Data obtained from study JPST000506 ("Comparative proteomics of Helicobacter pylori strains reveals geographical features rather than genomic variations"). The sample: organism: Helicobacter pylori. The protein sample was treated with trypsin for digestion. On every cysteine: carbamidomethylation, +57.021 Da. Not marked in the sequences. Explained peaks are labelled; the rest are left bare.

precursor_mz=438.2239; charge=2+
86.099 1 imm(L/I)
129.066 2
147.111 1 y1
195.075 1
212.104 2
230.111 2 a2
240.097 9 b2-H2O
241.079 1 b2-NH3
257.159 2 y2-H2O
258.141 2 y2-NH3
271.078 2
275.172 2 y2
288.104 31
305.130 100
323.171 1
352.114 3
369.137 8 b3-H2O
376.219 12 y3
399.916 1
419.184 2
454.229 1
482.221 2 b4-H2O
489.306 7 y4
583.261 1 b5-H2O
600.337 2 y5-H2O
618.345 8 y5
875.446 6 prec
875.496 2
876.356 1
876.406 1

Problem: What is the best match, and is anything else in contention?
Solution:
1. EQELTQK | 99%

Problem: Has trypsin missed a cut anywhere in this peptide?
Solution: There are none.

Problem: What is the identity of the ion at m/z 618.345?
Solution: m/z 618.345 is due to y5, that is, the last 5 residues (ELTQK), charge 1+.

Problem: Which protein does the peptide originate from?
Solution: Exotoxin CagA (B0X69_03185, A0A4Y4WZD4, Helicobacter pylori), residues 54 to 60 (other genes whose proteins hold it: 1).

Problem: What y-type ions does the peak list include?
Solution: y1, y2, y3, y4 and y5.